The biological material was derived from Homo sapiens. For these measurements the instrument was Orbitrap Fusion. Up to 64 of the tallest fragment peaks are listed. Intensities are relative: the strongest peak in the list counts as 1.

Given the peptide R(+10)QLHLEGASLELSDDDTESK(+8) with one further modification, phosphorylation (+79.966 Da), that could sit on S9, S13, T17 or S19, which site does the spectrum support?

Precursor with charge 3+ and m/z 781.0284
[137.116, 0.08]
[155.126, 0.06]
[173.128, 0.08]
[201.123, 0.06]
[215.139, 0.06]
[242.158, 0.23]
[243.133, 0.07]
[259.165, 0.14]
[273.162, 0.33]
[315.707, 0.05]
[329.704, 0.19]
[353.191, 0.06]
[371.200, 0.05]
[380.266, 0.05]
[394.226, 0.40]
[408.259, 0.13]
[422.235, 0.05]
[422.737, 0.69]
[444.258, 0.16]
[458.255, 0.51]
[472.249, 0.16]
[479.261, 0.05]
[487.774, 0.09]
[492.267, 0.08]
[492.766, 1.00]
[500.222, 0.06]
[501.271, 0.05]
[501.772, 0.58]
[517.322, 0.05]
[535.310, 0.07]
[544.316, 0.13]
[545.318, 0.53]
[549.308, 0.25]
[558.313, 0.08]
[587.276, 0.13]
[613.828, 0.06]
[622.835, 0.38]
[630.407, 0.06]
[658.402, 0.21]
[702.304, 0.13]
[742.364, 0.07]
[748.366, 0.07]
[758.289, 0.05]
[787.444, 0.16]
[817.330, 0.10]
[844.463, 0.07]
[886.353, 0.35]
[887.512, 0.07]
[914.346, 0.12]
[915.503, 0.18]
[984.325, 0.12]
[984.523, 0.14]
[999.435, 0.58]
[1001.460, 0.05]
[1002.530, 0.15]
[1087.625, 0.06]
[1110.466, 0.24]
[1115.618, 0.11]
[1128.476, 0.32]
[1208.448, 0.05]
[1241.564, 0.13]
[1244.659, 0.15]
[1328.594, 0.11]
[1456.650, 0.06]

With the modification at S13, the peptide reads R(+10)QLHLEGASLELS(ph)DDDTESK(+8). Take b9++ at 501.772, b11++ at 622.835 and b11 at 1244.659: this evidence fits S13 and not S9. A fit to y4 at 472.249, y5 at 587.276 and y6 at 702.304 is obtained with S13 and not with T17. Take y2 at 242.158, y4 at 472.249 and y6 at 702.304: this evidence fits S13 and not S19.

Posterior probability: 99%
Annotated peaks: 137.116 y1-H2O; 155.126 y1; 173.128 internal SL-CO; 201.123 internal SL; 215.139 internal LE-CO; 242.158 y2; 243.133 internal LE; 273.162 b4++; 329.704 b5++; 353.191 y3-H2O; 371.200 y3; 380.266 a3; 394.226 b6++; 408.259 b3; 422.737 b7++; 458.255 b8++; 472.249 y4; 492.766 b9-H2O++; 500.222 y9-H3PO4++; 501.772 b9++; 517.322 a4; 545.318 b4; 549.308 b10-H2O++; 558.313 b10++; 587.276 y5; 613.828 b11-H2O++; 622.835 b11++; 630.407 a5; 658.402 b5; 702.304 y6; 748.366 precursor-H3PO4+++; 787.444 b6; 817.330 y7; 844.463 b7; 886.353 y8-H3PO4; 887.512 a8; 915.503 b8; 984.325 y8; 984.523 b9-H2O; 999.435 y9-H3PO4; 1002.530 b9; 1087.625 a10; 1115.618 b10; 1128.476 y10-H3PO4; 1208.448 y10-H2O; 1241.564 y11-H3PO4; 1244.659 b11; 1328.594 y12-H3PO4; 1456.650 y14-H3PO4